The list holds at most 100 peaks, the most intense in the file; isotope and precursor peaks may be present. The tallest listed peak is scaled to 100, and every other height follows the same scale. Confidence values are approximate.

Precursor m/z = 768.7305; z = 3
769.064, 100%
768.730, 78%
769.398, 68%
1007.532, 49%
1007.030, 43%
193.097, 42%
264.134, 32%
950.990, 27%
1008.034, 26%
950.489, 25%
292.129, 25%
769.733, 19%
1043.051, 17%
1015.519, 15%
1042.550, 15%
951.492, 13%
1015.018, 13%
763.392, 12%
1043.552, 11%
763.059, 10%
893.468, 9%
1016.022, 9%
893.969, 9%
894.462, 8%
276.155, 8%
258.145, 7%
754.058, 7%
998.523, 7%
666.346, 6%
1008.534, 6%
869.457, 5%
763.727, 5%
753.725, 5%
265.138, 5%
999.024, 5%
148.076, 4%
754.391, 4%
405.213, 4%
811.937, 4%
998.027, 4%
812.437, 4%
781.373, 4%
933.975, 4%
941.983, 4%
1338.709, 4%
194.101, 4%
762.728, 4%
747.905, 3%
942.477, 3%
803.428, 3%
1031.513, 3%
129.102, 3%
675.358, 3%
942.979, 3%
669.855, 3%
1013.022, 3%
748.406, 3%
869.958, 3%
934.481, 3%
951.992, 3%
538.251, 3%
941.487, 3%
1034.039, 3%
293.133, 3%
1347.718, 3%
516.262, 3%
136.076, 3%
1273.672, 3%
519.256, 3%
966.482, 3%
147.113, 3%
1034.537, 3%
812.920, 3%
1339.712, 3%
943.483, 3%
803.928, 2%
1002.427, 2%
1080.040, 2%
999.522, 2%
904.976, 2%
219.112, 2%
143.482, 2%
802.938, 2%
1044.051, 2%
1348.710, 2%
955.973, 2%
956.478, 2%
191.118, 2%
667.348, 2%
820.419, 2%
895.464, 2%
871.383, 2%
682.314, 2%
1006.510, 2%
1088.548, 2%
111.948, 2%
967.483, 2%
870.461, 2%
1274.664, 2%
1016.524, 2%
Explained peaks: 147.113 y1 +K; 276.155 y2 +E; 538.251 y4 +FD; 666.346 y5 +K; 781.373 y6 +D; 1031.513 y8 +HI; 516.262 y8++; 1338.709 y11 +PPL; 669.855 y11++; 747.905 y12++ +R; 811.937 y13++ +Q; 893.468 y14++ +Y; 950.489 y15++ +N; 1007.030 y16++ +L; 1042.550 y17++ +A; 292.129 b2 +[Carbamidomethyl]-YA; 405.213 b3 +L; 519.256 b4 +N; 682.314 b5 +Y; 966.482 b7 +QR; 1273.672 b10 +PPL; 1015.018 b16++; 129.102 y1-H2O; 258.145 y2-H2O; 802.938 y13-H2O++; 803.428 y13-NH3++; 941.487 y15-H2O++; 941.983 y15-NH3++; 998.027 y16-H2O++; 998.523 y16-NH3++; 1034.039 y17-NH3++; 1006.510 b16-NH3++; 193.097 a1; 264.134 a2; 762.728 p-H2O+++; 763.059 p-NH3+++; 768.730 p+++; 136.076 immonium Y; 194.101 a1 M+1; 265.138 a2 M+1; 293.133 b2 M+1; 667.348 y5 M+1; 748.406 y12++ M+1; 763.392 p-NH3+++ M+1; 763.727 p-NH3+++ M+2; 769.064 p+++ M+1; 769.398 p+++ M+2; 769.733 p+++ M+3; 803.928 y13-NH3++ M+1; 812.437 y13++ M+1; 893.969 y14++ M+1; 942.477 y15-NH3++ M+1; 942.979 y15-NH3++ M+2; 943.483 y15-NH3++ M+3; 950.990 y15++ M+1; 951.492 y15++ M+2; 951.992 y15++ M+3; 967.483 b7 M+1; 999.024 y16-NH3++ M+1; 999.522 y16-NH3++ M+2; 1007.532 y16++ M+1; 1008.034 y16++ M+2; 1008.534 y16++ M+3; 1015.519 b16++ M+1; 1016.022 b16++ M+2; 1016.524 b16++ M+3; 1034.537 y17-NH3++ M+1; 1043.051 y17++ M+1; 1043.552 y17++ M+2; 1044.051 y17++ M+3; 1339.712 y11 M+1
Best candidate: [Carbamidomethyl]-YALNYQRPPLHIDKFDEK
Confidence: 0.85
Chemical formula: C106H158N28O30
Calculated mass: 2303.1699 Da
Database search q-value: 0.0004
Protein's organism: Caenorhabditis elegans
Measured neutral mass: 2303.170 Da
Stretches of unproven order: P8-L10, H11-I12, F15-D16

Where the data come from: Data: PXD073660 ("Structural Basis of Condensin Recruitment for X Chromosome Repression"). The sample comes from Caenorhabditis elegans. Recorded for this sample: treatment: BS3 cross-linking; dose: 0.5 mM BS3; extract: in-gel trypsin digest of cross-linked bands. Enzymatic digestion was performed using trypsin. Acquired on Orbitrap Ascend.